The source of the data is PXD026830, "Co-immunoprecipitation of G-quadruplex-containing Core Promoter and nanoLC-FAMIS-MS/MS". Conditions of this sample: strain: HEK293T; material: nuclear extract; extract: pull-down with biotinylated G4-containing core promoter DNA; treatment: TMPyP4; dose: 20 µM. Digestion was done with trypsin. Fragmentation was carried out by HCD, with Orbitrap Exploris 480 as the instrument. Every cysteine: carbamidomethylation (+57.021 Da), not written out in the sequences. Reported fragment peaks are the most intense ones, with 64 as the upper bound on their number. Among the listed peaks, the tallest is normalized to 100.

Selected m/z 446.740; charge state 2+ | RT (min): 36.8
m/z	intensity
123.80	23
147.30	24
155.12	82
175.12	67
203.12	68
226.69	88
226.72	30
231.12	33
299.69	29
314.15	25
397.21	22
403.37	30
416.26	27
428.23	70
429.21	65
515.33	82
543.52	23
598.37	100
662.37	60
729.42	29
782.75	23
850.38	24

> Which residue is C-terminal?
R (arginine).

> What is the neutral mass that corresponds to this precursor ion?
Taking the proton mass 1.00728 off the m/z and then multiplying by 2 gives 891.465 Da.

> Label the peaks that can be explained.
y1 +R 175.12; y4 +ALG 416.26; y5 +V 515.33; y6 +M[Oxidation] 662.37; y7 2+ +M 397.21; b2 +VM 231.12; y6-CH4SO 598.37; a2 203.12

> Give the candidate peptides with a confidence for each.
VMM[Oxidation]VALGR, 0.99

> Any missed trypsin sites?
It has none.

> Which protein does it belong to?
mRNA turnover protein 4 homolog (MRTO4, Q9UKD2), residues 72 to 79.

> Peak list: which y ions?
y1, y4, y5, y6 and y7.

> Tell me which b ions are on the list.
b2.